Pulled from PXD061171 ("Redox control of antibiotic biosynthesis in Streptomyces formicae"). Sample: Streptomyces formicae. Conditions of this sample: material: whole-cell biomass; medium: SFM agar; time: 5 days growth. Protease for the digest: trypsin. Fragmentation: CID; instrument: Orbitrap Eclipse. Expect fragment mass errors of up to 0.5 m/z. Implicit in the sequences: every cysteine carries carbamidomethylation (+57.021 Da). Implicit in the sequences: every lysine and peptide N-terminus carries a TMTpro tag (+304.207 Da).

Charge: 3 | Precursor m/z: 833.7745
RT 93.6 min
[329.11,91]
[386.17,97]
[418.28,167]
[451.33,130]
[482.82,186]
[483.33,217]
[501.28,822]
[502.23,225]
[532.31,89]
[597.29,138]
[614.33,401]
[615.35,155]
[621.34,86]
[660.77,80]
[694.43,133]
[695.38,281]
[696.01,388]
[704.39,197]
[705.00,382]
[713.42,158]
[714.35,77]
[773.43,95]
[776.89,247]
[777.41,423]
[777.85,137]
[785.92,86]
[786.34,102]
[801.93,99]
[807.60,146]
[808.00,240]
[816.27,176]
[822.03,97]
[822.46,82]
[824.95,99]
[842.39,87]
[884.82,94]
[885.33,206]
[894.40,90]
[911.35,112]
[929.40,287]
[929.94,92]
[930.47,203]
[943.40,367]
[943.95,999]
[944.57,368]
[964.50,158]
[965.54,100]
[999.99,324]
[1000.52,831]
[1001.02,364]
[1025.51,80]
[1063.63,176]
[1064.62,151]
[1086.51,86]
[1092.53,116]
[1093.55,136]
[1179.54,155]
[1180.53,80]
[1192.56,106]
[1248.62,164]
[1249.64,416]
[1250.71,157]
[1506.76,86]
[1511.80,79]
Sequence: YLIGNVVEQSYSEVLDGGPR (prob. 0.99)
Elemental formula: C105[13C]7H176N26[15N]2O36
Share of listed intensity explained: 49%
Bonds covered: 13 of 19
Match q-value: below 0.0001
From protein: Radical SAM domain protein (KY5_6968c, A0A291QKE9)
Residues: 326-345
Protein's organism: Streptomyces formicae
Stretches of unproven order: Y1-I3, G4-V6, G18-R20
Interpreted peaks:
[329.11,91] [y(3)+]
[386.17,97] [y(4)+]
[418.28,167] [none]
[451.33,130] [none]
[482.82,186] [none]
[483.33,217] [none]
[501.28,822] [y(5)+]
[502.23,225] [y(5)+ iso1]
[532.31,89] [none]
[597.29,138] [none]
[614.33,401] [y(6)+]
[615.35,155] [y(6)+ iso1]
[621.34,86] [none]
[660.77,80] [none]
[694.43,133] [b(3)+]
[695.38,281] [y(7)-H2O+ or b(10)-H2O++]
[696.01,388] [none]
[704.39,197] [b(10)++]
[705.00,382] [none]
[713.42,158] [y(7)+]
[714.35,77] [y(7)+ iso1]
[773.43,95] [none]
[776.89,247] [b(11)-H2O++]
[777.41,423] [none]
[777.85,137] [none]
[785.92,86] [none]
[786.34,102] [b(11)++]
[801.93,99] [none]
[807.60,146] [none]
[808.00,240] [none]
[816.27,176] [none]
[822.03,97] [none]
[822.46,82] [none]
[824.95,99] [none]
[842.39,87] [y(8)+]
[884.82,94] [none]
[885.33,206] [none]
[894.40,90] [b(13)++ or y(17)-H2O++]
[911.35,112] [none]
[929.40,287] [y(9)+]
[929.94,92] [none]
[930.47,203] [none]
[943.40,367] [none]
[943.95,999] [b(14)++]
[944.57,368] [none]
[964.50,158] [b(6)+]
[965.54,100] [b(6)+ iso1]
[999.99,324] [none]
[1000.52,831] [b(15)++]
[1001.02,364] [none]
[1025.51,80] [none]
[1063.63,176] [b(7)+]
[1064.62,151] [b(7)+ iso1]
[1086.51,86] [b(17)++]
[1092.53,116] [y(10)+]
[1093.55,136] [none]
[1179.54,155] [y(11)+]
[1180.53,80] [y(11)+ iso1]
[1192.56,106] [b(8)+]
[1248.62,164] [none]
[1249.64,416] [none]
[1250.71,157] [none]
[1506.76,86] [none]
[1511.80,79] [none]